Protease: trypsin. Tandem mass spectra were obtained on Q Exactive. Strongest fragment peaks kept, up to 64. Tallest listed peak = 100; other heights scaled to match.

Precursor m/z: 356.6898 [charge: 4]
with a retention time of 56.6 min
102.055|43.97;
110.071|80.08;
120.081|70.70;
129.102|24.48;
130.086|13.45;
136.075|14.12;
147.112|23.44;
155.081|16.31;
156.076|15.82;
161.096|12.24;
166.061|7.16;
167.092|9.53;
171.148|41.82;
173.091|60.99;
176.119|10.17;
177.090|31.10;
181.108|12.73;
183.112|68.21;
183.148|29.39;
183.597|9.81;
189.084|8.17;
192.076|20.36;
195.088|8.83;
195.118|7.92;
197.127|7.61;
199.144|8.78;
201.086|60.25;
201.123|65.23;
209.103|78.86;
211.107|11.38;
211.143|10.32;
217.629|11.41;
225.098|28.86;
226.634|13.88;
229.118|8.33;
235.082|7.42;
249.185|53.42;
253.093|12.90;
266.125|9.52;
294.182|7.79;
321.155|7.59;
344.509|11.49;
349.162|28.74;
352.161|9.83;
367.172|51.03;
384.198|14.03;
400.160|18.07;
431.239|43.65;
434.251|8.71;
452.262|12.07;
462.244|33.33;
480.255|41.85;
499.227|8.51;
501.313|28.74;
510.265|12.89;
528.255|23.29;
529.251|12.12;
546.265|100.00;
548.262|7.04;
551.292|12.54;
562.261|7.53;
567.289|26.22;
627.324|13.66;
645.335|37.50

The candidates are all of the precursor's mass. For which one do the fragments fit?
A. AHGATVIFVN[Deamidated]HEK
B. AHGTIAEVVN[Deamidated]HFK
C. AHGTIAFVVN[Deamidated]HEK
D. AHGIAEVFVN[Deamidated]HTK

B, which is AHGTIAEVVN[Deamidated]HFK. For the b and y ions, the match counts are 3 for A, 10 for B, 6 for C and 3 for D.

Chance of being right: 0.99
Peaks accounted for: Imm-E (102.055) | Imm-H (110.071) | Imm-F (120.081) | y(1)-H2O (129.102) | y(1)-NH3 (130.086) | y(1) (147.112) | internal HG-CO (167.092) | internal VV-CO (171.148) | internal AE-CO (173.091) | a(2) (181.108) | internal HG (195.088) | internal VV (199.144) | internal AE (201.086) | internal EV-CO (201.123) | b(2) (209.103) | internal EV-H2O (211.107) | internal N[Deamidated]H-CO (225.098) | internal EV (229.118) | internal N[Deamidated]H (253.093) | b(3) (266.125) | y(2) (294.182) | b(4)-H2O (349.162) | internal VN[Deamidated]H (352.161) | b(4) (367.172) | internal N[Deamidated]HF (400.160) | y(3) (431.239) | a(5) (452.262) | b(5)-H2O (462.244) | b(5) (480.255) | internal VN[Deamidated]HF (499.227) | y(4)-H2O (528.255) | y(4) (546.265) | b(6) (551.292) | y(5) (645.335)